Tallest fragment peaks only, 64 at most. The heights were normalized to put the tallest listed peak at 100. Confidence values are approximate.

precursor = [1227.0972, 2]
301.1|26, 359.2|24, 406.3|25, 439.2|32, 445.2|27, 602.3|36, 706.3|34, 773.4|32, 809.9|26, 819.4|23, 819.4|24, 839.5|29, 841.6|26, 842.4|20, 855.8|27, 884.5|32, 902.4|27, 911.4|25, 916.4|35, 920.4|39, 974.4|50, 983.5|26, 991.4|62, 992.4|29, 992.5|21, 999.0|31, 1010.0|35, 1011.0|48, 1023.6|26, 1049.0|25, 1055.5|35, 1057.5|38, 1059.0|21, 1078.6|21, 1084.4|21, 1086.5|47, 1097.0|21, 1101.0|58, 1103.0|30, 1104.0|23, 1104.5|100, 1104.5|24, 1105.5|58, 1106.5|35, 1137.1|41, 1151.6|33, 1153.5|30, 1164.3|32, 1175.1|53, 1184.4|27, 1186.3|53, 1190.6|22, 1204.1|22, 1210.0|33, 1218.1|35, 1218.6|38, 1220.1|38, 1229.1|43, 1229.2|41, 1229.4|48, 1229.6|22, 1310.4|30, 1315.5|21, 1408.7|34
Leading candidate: NDAFGGGSLTALPVIETQAGDVSAY (90%)
Elemental formula: C107H165N27O39
Precursor mass error: +1.6 ppm
Share of listed intensity explained: 30%
Bonds covered: 9 of 24
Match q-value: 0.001
Protein: ATP synthase F(1) complex subunit alpha, mitochondrial (ATP5F1A, P25705)
Residues: 356-380
Organism: Homo sapiens
Observed mass: 2452.180 Da
Residues whose order the peaks leave open: N1-A3, F4-S8, P13-V14, I15-E16, T17-D21, V22-Y25
Interpreted peaks: b3 (301.1), y4 (439.2), b7-NH3 (602.3), b8 (706.3), b9 (819.4), b10-H2O (902.4), y9 (911.4), b10 (920.4), b11-NH3 (974.4), b11 (991.4), b11 isotope (992.4), y10-NH3 (1023.6), b12-H2O (1086.5), b12 (1104.5), y11 (1153.5), b13-NH3 (1184.4), prec-H2O(2+) (1218.1)

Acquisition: Organism(s): Homo sapiens. Sample conditions: material: neural retina; clinical group: healthy (no visual impairment). The protease here was chymotrypsin. Mass spectrometer: timsTOF Pro 2. Expect fragment mass errors of up to 0.5 m/z.